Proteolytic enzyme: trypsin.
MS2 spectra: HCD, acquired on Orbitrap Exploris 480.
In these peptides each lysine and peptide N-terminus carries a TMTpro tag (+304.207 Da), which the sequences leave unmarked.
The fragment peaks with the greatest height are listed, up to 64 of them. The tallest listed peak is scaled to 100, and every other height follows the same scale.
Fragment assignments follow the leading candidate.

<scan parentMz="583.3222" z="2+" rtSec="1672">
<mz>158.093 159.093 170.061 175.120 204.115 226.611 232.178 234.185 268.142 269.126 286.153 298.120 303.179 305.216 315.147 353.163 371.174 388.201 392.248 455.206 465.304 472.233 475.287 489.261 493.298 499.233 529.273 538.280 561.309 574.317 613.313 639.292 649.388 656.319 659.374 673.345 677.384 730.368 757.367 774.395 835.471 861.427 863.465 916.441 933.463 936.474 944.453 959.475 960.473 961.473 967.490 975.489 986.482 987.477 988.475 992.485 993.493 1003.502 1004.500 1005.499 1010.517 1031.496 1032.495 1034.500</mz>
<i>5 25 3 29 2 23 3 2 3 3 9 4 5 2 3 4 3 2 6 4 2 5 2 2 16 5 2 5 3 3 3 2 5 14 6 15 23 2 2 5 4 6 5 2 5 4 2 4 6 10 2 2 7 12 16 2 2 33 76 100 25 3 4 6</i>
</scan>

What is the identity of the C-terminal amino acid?
It is arginine (R).

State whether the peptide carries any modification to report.
No reportable modification.

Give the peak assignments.
175.120: y1 | 303.179: y2 | 489.261: y3 | 673.345: y5 | 774.395: y6 | 392.248: b1 | 493.298: b2 | 677.384: b4 | 863.465: b5 | 158.093: y1-NH3 | 286.153: y2-NH3 | 472.233: y3-NH3 | 656.319: y5-NH3 | 757.367: y6-NH3 | 475.287: b2-H2O | 659.374: b4-H2O | 465.304: a2 | 649.388: a4 | 835.471: a5 | 574.317: parent-H2O++ | 353.163: internal-PSW-H2O | 371.174: internal-PSW | 499.233: internal-PSWQ | 159.093: Imm-W | 305.216: cleaved tag

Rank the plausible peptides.
STPSWQR
Match confidence: firm
Competing matches: none found

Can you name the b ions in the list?
b1, b2, b4 and b5.